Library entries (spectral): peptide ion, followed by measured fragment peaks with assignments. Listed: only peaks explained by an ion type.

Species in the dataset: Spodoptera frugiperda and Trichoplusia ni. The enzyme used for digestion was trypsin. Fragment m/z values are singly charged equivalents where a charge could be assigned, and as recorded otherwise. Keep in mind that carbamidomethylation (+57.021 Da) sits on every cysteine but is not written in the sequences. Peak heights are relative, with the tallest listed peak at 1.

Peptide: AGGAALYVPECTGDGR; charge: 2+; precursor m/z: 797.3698
175.1188 [0.027] <y1>, 186.0874 [0.047] <b3>, 229.1304 [0.034] <a4>, 232.1400 [0.147] <y2>, 257.1236 [0.105] <b4>, 300.1646 [0.029] <a5>
328.1606 [0.120] <b5>, 413.2481 [0.044] <a6>, 441.2448 [0.044] <b6>, 891.3613 [1.000] <y8>, 990.4337 [0.318] <y9>, 1153.4978 [0.523] <y10>
1266.5713 [0.109] <y11>
Match confidence: very strong, 99%

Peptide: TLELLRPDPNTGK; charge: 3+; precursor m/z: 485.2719
129.1021 [0.122] <y1-H2O>, 130.0867 [0.023] <y1-NH3>, 147.1128 [0.089] <y1>, 187.1442 [0.944] <a2>, 204.1341 [0.087] <y2>, 215.1387 [0.212] <b2>
243.1350 [0.066] <int LE>, 305.1823 [0.108] <y3>, 498.2724 [0.027] <y5-H2O>, 512.3192 [0.066] <int ELLR>, 516.2794 [0.442] <y5>, 728.3602 [0.025] <y7>
997.5383 [0.098] <y9>, 1110.6278 [0.301] <y10>, 1221.6633 [0.132] <y11-H2O>, 1239.6720 [1.000] <y11>, 1352.7659 [0.108] <y12>
Match confidence: very strong, 99%

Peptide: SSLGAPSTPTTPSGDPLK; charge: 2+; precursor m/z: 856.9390
147.1128 [0.079] <y1>, 327.1631 [0.064] <b4-H2O>, 345.1756 [0.089] <b4>, 357.1448 [0.068] <int PSGD>, 357.2519 [0.122] <y3>, 398.2074 [0.078] <b5-H2O>
649.3355 [0.075] <y13^2>, 713.3864 [0.497] <y7>, 814.4377 [0.070] <y8>, 1012.5288 [1.000] <y10>, 1113.5881 [0.084] <y11>, 1200.6279 [0.104] <y12>
1297.6725 [0.797] <y13>
Match confidence: very strong, 99%